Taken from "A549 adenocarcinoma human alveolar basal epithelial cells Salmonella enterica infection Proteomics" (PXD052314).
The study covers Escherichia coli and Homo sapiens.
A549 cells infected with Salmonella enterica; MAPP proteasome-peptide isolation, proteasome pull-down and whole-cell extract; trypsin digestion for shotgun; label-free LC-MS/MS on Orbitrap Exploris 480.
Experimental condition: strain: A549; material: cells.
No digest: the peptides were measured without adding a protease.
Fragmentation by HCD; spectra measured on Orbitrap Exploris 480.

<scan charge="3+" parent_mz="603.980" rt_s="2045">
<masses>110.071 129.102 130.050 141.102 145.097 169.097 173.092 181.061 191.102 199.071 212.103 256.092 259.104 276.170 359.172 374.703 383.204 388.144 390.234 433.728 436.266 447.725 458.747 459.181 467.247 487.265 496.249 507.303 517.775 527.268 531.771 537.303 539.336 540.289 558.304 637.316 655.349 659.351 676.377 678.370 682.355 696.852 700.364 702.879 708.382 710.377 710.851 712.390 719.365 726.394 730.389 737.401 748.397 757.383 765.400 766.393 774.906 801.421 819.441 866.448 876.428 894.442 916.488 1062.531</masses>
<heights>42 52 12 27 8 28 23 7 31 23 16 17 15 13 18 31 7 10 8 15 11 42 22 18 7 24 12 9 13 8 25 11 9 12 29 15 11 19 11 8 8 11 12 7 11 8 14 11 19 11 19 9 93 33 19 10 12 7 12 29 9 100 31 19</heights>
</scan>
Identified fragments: 191.10 y2, 390.23 y4, 537.30 y5, 748.40 y7, 374.70 y7(2+), 819.44 y8, 916.49 y9, 458.75 y9(2+), 676.38 y13(2+), 130.05 b1, 388.14 b4, 459.18 b5, 700.36 b7, 757.38 b8, 894.44 b9, 447.73 b9(2+), 496.25 b10(2+), 1062.53 b11, 531.77 b11(2+), 637.32 b13(2+), 710.85 b14(2+), 774.91 b15(2+), 173.09 y2-H2O, 730.39 y7-H2O, 801.42 y8-H2O, 199.07 b2-H2O, 256.09 b3-H2O, 682.36 b7-H2O, 876.43 b9-H2O, 766.39 b15-NH3(2+), 866.45 a9, 141.10 internal PA-CO, 169.10 internal PA, 212.10 internal PN, 259.10 internal SGN, 276.17 internal FK, 359.17 internal PNF, 436.27 internal KIGH, 487.27 internal PNFK, 558.30 internal PNFKA, 659.35 internal PNFKAT, 110.07 imm(H)
Candidates:
1. [Acetyl]-SSGNAKIGHPAPNFKATA	confident, 99%
Modified residues: acetylation on the N-terminus; Elemental formula: C79H124N24O25; Calculated monoisotopic mass: 1808.9169 Da; Explained intensity: 78%; Cleavages seen: 12 of 17; Protein match: Peroxiredoxin-1 (PRDX1, Q06830); Location: 2-19; Species: Homo sapiens; Observed mass: 1808.918 Da; Order not shown by the fragments: S2-N4, K6-I7, P12-N13, T17-A18